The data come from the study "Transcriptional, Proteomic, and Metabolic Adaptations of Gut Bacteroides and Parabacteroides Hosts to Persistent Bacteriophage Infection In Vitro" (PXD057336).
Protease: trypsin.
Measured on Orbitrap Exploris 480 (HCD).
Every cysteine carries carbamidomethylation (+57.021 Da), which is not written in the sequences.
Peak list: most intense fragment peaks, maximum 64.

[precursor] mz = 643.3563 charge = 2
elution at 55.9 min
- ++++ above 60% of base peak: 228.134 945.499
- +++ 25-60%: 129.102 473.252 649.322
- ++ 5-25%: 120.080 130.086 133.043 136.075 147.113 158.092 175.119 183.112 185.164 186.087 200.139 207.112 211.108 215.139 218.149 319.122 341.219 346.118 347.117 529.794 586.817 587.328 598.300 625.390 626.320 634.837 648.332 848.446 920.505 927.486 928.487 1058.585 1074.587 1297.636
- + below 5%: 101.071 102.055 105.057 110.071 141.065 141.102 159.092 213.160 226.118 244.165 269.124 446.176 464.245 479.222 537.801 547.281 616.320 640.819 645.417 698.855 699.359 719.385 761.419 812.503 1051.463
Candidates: {"INLPSLTEKDR": 0.99}
Modifications: none
Calculated monoisotopic mass: 1284.7038 Da
Explained intensity: 56%
Bonds covered: 8 of 10
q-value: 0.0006
Annotation: 102.055 = immonium E; 158.092 = y1-NH3+; 175.119 = y1+; 200.139 = a2+; 211.108 = b2-NH3+; 215.139 = LT internal; 228.134 = b2+; 341.219 = b3+; 464.245 = y8-H2O++; 473.252 = y8++; 529.794 = y9++; 547.281 = y4+; 586.817 = y10++; 648.332 = y5+; 761.419 = y6+; 848.446 = y7+; 927.486 = y8-H2O+; 928.487 = y8-H2O+ isotope; 945.499 = y8+; 1058.585 = y9+